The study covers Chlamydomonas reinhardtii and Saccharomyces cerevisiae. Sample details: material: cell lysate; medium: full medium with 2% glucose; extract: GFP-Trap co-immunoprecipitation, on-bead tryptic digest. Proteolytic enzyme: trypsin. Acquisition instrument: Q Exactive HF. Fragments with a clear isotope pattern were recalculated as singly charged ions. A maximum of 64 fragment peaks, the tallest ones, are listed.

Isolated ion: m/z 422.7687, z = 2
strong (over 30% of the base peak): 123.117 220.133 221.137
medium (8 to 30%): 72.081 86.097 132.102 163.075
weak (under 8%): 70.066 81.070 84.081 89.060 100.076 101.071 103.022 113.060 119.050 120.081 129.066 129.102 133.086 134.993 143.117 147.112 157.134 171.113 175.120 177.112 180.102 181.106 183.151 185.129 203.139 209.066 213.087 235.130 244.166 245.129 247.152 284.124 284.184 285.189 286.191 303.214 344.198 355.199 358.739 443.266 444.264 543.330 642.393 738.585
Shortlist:
* KAPFVVAL (confidence 0.65)
Interpreted peaks:
70.066,imm P
72.081,imm V
84.081,imm K-NH3
86.097,imm L/I
120.081,imm F
132.102,y1
185.129,y2-H2O
203.139,y2
444.264,b4
543.330,b5
642.393,b6